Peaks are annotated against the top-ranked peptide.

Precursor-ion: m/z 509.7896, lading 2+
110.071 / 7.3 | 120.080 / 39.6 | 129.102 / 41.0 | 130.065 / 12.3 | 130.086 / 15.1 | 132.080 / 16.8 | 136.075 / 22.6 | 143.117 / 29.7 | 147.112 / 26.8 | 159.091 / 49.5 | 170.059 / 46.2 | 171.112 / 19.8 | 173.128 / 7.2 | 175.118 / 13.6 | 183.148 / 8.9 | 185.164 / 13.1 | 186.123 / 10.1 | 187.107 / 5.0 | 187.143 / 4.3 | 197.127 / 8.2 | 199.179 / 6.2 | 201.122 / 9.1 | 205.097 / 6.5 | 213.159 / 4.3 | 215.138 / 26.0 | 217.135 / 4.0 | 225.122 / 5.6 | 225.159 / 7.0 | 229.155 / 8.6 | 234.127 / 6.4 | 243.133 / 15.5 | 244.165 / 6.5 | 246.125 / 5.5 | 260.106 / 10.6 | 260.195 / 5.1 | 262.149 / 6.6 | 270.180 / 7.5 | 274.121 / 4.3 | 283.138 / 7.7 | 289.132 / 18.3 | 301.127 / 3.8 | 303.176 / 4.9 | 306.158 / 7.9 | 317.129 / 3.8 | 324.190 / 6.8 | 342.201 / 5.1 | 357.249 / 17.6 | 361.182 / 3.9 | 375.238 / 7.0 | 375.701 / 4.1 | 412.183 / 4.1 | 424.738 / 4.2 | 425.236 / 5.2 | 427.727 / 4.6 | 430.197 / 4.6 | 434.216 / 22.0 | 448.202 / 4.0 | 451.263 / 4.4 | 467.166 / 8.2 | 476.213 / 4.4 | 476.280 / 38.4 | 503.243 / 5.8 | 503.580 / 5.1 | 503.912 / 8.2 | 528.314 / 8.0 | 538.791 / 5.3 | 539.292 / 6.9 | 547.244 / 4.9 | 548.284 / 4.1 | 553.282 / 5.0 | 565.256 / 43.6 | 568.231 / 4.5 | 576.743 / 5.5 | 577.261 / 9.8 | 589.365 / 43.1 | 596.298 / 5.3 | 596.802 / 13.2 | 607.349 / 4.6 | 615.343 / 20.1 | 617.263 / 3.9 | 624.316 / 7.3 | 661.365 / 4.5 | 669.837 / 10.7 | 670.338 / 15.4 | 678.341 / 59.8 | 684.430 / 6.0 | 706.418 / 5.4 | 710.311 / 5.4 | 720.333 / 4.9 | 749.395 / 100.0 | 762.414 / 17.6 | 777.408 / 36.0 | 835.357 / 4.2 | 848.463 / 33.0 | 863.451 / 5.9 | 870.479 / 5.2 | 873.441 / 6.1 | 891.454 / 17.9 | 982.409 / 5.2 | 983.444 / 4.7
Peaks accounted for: 749.395 -> y6, 589.365 -> y5, 476.280 -> y4, 848.463 -> y7, 143.117 -> a2, 171.112 -> b2, 175.118 -> y1, 270.180 -> b3, 262.149 -> y2, 424.738 -> y7++
Sequence: GLVC[+57.0215]LTLSR
Confidence: very high
Mods: carbamidomethylation on C4 | Elemental formula: C43H79N13O13S | Calculated monoisotopic mass: 1017.5641 Da | Precursor neutral mass: 1017.565 Da

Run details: Proteins were cut into peptides with trypsin. Fragmentation by HCD; spectra measured on LTQ Orbitrap.